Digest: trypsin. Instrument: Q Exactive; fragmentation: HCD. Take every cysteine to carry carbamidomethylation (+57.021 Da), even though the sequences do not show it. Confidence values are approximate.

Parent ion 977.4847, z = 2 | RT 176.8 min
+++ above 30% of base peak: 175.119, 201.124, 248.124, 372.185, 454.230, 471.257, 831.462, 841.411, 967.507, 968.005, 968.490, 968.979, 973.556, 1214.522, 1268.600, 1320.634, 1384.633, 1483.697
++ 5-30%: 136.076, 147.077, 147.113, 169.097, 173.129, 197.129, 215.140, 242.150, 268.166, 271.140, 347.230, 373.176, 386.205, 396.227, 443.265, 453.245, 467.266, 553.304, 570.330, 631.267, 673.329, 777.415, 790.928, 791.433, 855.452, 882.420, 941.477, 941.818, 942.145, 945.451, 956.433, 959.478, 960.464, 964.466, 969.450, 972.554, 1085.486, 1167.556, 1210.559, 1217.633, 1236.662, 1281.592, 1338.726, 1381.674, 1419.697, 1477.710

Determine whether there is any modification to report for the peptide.
Yes, the peptide has oxidation on M15.

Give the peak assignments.
136.076 (immonium Y), 147.113 (y1), 173.129 (a2), 201.124 (b2), 271.140 (internal-GNV), 372.185 (b4), 453.245 (b5-H2O), 454.230 (b5-NH3), 471.257 (b5), 553.304 (b6-NH3), 570.330 (b6), 631.267 (y5), 777.415 (y7-CH4SO), 841.411 (y7), 956.433 (y8), 968.979 (precursor-NH3++), 1085.486 (y9), 1214.522 (y10), 1320.634 (y12-CH4SO), 1384.633 (y12), 1419.697 (y13-CH4SO), 1483.697 (y13)

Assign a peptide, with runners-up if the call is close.
SLGNVVGLEEDPLSM[+15.9949]YSK
ID confidence: 90%

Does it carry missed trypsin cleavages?
No site was missed.

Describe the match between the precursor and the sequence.
The m/z calculates to 977.4773, so the error is +7.5 ppm.

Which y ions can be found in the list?
y1, y5, y7, y8, y9, y10, y12 and y13.